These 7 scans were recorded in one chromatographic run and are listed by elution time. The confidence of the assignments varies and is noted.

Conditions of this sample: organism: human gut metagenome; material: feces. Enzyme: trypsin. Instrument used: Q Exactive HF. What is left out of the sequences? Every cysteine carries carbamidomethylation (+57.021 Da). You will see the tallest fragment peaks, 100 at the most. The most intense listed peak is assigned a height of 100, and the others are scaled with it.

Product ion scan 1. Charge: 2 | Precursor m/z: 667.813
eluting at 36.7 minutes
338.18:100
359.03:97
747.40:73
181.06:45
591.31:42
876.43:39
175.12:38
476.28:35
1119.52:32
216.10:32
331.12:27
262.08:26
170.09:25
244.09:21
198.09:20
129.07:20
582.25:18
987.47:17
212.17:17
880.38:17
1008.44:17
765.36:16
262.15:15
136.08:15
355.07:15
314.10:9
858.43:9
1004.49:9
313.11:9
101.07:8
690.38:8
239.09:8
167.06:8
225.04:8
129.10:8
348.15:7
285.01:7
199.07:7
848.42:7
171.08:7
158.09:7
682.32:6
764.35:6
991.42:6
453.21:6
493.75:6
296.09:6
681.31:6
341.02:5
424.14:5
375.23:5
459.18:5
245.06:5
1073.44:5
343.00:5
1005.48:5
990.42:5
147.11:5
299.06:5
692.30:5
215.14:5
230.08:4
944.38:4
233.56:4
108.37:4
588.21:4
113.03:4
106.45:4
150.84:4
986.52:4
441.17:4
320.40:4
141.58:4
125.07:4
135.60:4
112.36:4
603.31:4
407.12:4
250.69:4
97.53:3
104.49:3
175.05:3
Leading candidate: no confident match

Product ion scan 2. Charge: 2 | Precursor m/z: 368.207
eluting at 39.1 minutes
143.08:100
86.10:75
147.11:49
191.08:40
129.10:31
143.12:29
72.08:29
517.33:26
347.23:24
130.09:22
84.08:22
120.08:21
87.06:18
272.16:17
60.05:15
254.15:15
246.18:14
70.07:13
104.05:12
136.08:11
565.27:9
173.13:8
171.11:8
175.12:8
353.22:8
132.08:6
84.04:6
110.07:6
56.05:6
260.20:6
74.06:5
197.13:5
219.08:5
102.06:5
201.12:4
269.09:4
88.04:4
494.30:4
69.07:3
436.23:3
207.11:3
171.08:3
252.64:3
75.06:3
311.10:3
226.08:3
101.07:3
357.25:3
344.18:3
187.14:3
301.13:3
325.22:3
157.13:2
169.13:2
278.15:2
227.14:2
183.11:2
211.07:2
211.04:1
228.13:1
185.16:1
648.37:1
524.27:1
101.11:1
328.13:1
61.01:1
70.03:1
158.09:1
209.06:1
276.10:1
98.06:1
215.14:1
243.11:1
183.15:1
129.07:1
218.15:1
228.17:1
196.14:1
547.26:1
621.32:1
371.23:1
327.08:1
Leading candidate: SMGITVK (0.90)
Mods: none
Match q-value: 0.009
Assigned peaks:
60.05 a1
72.08 V immonium
74.06 T immonium
84.08 K-NH3 immonium
86.10 L/I immonium
101.11 K immonium
104.05 M immonium
129.10 y1-H2O
130.09 y1-NH3
143.12 int. GI-CO
147.11 y1
171.11 int. GI
173.13 int. TV-CO
183.11 int. TV-H2O
187.14 int. IT-CO
191.08 a2
197.13 int. IT-H2O
201.12 int. TV
215.14 int. IT
219.08 b2
228.17 y2-H2O
246.18 y2
254.15 int. GIT-H2O
272.16 int. GIT
276.10 b3
347.23 y3
371.23 int. GITV
517.33 y5

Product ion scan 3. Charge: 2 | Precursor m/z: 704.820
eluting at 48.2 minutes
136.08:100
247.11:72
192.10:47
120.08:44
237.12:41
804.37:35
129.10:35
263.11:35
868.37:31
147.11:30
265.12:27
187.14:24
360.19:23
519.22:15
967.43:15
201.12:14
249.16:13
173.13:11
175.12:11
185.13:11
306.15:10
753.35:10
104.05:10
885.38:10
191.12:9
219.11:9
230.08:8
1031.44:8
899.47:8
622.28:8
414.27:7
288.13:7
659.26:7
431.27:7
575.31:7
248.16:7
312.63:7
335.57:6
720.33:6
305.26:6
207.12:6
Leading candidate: no confident match

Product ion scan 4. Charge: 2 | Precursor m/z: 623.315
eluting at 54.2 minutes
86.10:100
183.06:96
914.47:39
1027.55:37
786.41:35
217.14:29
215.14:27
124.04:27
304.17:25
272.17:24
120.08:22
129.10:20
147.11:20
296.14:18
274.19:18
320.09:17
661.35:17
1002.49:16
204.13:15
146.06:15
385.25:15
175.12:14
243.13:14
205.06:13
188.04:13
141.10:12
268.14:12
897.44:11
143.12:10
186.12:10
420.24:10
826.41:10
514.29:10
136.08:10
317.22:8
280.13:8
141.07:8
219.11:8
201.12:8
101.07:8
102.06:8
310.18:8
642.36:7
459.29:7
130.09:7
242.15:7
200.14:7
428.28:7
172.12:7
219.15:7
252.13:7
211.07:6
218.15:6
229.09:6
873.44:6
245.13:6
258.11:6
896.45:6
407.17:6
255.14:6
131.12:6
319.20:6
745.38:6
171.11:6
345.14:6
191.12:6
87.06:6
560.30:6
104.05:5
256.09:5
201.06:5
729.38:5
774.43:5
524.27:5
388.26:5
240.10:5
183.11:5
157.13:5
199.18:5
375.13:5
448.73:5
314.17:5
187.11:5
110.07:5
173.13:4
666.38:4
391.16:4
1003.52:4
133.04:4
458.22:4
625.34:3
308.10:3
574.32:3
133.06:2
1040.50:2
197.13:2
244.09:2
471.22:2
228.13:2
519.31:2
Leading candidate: no reliable match

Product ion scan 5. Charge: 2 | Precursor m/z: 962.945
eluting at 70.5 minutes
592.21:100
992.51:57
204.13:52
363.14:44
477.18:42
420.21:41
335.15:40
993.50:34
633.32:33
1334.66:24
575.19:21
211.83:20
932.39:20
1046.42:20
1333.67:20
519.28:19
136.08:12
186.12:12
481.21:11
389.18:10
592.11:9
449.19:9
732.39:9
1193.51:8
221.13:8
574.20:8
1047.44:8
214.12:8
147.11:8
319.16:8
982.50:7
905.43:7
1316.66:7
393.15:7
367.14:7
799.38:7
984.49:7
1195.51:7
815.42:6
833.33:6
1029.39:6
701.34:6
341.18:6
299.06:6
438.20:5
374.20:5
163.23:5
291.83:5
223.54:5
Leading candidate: not identified

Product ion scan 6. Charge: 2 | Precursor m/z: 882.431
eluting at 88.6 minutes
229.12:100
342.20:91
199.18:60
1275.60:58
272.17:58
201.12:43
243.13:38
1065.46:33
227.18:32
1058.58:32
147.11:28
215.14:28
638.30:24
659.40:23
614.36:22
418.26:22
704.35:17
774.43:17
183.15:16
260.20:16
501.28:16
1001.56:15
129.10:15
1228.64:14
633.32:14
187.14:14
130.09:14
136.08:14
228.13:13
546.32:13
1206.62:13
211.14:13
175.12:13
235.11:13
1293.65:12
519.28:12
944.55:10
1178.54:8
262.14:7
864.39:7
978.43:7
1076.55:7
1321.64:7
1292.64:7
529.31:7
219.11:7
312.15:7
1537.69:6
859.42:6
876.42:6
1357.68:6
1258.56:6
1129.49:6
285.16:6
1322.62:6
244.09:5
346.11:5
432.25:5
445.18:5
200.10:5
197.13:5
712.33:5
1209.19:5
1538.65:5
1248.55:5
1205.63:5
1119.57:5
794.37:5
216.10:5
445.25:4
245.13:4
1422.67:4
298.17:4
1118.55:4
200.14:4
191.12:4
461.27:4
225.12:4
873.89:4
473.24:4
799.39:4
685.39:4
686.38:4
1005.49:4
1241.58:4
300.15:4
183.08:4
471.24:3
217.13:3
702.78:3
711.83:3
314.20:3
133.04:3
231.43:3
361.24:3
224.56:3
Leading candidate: no reliable match
Part of the spectrum fits: VEIESM[+15.9949]GGGIDIQGTLK, charge 2, m/z 881.95; its peaks: y1 147.11, b2 229.12, y2 260.20, b3 342.20, y3 361.24, y4 418.26, b4 471.24, y5 546.32, y6 659.40, y7 774.43, y9 944.55, y10 1001.56, y11 1058.58, y12 1205.63, y13 1292.64

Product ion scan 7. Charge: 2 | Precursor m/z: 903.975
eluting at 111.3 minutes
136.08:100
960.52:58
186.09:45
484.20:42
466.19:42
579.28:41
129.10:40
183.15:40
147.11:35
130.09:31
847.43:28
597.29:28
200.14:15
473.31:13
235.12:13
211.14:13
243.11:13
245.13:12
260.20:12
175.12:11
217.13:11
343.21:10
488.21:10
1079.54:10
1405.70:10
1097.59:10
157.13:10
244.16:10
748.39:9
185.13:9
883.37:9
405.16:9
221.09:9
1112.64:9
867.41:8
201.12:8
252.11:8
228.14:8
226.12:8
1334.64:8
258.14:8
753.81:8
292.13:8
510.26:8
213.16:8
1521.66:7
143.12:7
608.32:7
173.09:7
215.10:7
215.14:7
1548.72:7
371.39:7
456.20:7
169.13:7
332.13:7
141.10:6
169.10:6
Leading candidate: no reliable match